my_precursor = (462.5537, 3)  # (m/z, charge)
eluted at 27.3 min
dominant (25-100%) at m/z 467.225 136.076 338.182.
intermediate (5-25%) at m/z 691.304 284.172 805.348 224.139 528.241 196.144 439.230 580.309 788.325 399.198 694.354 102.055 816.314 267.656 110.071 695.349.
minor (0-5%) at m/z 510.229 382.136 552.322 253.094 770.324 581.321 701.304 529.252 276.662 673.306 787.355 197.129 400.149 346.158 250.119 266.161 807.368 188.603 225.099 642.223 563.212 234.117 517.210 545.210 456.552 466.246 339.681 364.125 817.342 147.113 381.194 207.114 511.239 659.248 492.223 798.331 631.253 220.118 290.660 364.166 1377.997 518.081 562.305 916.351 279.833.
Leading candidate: (pyro)-QLNEINYEDHK
Conf.: 90%
Runners-up: -
Chemical formula: C60H88N16O22 | Theoretical neutral mass: 1384.6259 Da | Mass error: +9.6 ppm | Matched intensity: 36% | Bonds covered: 6 of 10 | Protein match: Complement factor B (CFB, P00751) | Position in protein: 338-348 | Organism: Homo sapiens | Residues the ladder does not order: Q1-I5
Interpreted peaks: imm(E) 102.055, imm(H) 110.071, imm(Y) 136.076, y1 147.113, a2 197.129, b2-H2O 207.114, y2-H2O 266.161, y2 284.172, y5++ 346.158, internal-EDH-H2O 364.125, internal-EDH 382.136, y3 399.198, y4-H2O 510.229, y4 528.241, y5 691.304, y6-NH3 788.325, y6 805.348

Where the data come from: This one is from Homo sapiens. The proteins had been digested by trypsin. How were the ions fragmented? By HCD.